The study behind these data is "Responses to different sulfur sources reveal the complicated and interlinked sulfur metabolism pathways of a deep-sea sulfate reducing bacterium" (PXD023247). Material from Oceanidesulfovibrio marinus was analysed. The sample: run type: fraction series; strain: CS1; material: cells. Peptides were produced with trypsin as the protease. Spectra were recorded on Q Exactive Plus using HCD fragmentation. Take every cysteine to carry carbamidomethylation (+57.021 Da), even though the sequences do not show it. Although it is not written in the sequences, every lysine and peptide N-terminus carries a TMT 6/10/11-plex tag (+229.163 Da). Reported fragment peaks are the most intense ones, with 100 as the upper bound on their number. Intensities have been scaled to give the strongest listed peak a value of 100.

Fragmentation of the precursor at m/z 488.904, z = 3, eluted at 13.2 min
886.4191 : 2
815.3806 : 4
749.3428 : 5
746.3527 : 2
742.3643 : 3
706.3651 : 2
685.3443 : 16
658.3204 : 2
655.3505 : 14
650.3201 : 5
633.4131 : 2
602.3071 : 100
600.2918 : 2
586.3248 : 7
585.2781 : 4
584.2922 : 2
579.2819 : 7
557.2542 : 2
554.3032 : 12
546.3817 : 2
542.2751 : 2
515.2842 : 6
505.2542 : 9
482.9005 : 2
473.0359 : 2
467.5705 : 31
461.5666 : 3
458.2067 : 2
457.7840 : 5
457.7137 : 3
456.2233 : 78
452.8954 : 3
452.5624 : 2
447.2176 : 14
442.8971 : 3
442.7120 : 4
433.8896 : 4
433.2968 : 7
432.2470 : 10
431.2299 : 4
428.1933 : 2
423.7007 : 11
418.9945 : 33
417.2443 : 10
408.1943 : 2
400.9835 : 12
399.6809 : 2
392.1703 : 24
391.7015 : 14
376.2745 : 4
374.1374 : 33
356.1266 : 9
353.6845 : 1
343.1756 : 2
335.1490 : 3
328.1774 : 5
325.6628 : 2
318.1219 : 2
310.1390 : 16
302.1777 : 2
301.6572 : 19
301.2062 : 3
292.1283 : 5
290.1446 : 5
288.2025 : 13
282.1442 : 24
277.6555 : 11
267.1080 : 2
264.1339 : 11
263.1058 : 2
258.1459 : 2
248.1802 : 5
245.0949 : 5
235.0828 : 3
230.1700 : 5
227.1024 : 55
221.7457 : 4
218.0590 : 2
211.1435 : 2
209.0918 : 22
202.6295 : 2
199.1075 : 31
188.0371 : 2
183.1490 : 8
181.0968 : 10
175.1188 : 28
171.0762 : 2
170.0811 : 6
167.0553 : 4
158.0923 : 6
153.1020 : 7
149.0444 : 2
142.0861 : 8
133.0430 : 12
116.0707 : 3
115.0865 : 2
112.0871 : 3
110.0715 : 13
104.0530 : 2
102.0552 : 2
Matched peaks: 102.0552 (E immonium) | 104.0530 (M immonium) | 110.0715 (H immonium) | 112.0871 (R-NH3 immonium) | 133.0430 (C(cam) immonium) | 158.0923 (y1-NH3) | 175.1188 (y1) | 230.1700 (intact tag) | 277.6555 (y4^2) | 288.2025 (y2) | 301.2062 (b1) | 328.1774 (y5^2) | 399.6809 (y6-NH3^2) | 408.1943 (y6^2) | 417.2443 (y3) | 432.2470 (b2) | 467.5705 (precursor-CH4SO^3) | 482.9005 (precursor-H2O^3) | 515.2842 (b3-CH4SO) | 554.3032 (y4) | 579.2819 (b3) | 586.3248 (b4-CH4SO) | 650.3201 (b4) | 655.3505 (y5) | 746.3527 (b5-CH4SO) | 815.3806 (y6) | 886.4191 (y7)
Peptide: AMM[+15.9949]ACTHELR, 0.98
Modified residues: oxidation on M3
Formula: C56[13C]4H102N17[15N]O18S3
Calculated monoisotopic mass: 1463.6886 Da
Cleavages seen: 9 of 9
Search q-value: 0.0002
Organism: Oceanidesulfovibrio marinus
Stretches of unproven order: none